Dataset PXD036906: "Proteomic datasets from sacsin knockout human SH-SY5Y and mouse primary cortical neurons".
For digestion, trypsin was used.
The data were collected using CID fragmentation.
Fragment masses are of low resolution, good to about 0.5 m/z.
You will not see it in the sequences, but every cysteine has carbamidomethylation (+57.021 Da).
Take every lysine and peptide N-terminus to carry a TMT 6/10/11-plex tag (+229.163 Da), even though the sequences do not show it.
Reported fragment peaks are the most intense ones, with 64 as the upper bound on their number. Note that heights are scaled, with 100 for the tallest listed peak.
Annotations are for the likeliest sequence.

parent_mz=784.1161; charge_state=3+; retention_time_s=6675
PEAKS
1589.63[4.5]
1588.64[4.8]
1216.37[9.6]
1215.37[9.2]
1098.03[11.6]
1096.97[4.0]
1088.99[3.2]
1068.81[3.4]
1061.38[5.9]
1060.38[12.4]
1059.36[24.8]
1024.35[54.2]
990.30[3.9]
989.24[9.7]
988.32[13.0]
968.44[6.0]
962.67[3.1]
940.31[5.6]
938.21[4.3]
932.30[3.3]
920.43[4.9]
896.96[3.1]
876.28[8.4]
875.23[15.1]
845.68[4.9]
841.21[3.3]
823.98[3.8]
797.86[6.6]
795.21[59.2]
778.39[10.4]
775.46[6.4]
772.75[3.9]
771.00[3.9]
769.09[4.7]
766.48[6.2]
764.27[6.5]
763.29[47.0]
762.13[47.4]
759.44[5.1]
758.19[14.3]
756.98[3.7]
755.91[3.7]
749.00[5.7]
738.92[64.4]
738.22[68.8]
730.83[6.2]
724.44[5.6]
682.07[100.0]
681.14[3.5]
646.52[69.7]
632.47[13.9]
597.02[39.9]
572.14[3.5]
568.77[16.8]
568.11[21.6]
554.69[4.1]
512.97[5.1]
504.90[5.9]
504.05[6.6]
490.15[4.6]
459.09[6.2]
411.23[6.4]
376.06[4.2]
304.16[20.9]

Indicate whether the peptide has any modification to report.
None to report.

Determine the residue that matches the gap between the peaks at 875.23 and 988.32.
The gap comes to 113.09. The residue that fits is leucine or isoleucine (L/I), residue mass 113.08.

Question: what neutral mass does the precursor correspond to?
2349.326 Da [(m/z − 1.00728) × 3].

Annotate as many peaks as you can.
762.13 → y6
875.23 → y7 +L
988.32 → y8 +L
1059.36 → y9 +A
1215.37 → y11 +GV
411.23 → b3++ +KYA
504.05 → b4++ +W
568.11 → b5++ +Q
597.02 → b6++ +G
646.52 → b7++ +V
682.07 → b8++ +A
738.22 → b9++ +L
1588.64 → b10 +L
795.21 → b10++
1024.35 → b14++
876.28 → y7 isotope
989.24 → y8 isotope
1060.38 → y9 isotope
1589.63 → b10 isotope

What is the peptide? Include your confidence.
KYAWQGVALLPFVDER
Match probability: 99%